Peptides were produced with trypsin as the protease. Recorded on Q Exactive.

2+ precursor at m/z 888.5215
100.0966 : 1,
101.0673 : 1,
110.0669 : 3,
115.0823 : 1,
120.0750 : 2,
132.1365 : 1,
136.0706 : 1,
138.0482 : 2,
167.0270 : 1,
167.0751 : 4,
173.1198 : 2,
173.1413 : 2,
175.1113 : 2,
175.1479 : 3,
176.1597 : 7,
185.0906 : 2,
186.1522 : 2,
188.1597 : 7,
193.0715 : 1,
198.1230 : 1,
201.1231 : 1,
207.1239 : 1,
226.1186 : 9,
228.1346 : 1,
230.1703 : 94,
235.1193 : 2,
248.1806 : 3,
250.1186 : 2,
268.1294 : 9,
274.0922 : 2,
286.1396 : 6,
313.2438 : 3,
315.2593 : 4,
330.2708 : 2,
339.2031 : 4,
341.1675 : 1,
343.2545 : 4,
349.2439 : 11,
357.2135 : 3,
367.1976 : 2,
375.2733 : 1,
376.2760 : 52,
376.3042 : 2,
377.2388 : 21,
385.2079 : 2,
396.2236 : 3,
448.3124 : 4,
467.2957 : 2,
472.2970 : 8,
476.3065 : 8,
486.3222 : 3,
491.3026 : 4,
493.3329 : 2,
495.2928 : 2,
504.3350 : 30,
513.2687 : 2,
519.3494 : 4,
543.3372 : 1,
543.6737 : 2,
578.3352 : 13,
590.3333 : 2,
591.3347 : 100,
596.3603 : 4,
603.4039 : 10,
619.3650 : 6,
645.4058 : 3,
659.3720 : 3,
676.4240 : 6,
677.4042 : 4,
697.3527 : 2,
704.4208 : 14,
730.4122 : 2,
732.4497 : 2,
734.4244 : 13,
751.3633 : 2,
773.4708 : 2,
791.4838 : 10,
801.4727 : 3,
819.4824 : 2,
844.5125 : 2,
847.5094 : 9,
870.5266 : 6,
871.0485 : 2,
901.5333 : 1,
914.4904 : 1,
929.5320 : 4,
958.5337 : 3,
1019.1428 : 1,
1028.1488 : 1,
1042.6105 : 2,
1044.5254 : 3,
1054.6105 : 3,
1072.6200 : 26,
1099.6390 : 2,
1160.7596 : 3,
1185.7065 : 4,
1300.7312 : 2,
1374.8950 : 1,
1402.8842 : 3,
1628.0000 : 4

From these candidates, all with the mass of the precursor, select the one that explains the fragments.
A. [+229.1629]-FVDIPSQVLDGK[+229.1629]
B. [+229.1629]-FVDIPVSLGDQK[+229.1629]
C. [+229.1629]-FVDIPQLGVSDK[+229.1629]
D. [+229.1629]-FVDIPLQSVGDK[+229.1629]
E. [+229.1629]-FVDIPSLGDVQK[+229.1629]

Result: C, [+229.1629]-FVDIPQLGVSDK[+229.1629]. Looking at matched b and y ions, we get 9 for A, 11 for B, 17 for C, 12 for D and 11 for E.

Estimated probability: 0.99
Assignments:
591.3347 → b(3)
230.1703 → tag ion
376.2760 → y(1)
1072.6200 → y(8)
377.2388 → b(1)
704.4208 → b(4)
578.3352 → y(3)
734.4244 → y(5)
349.2439 → a(1)
226.1186 → int PQ
847.5094 → y(6)
476.3065 → b(2)
676.4240 → a(4)
491.3026 → y(2)
339.2031 → int IPQ
677.4042 → y(4)
929.5320 → b(6)
1185.7065 → y(9)
448.3124 → a(2)
396.2236 → int PQLG
1054.6105 → y(8)-H2O
801.4727 → b(5)
357.2135 → int LGVS
958.5337 → y(7)-NH3
1042.6105 → b(7)
495.2928 → int PQLGV
1300.7312 → y(10)
1099.6390 → b(8)
198.1230 → int PQ-CO
901.5333 → a(6)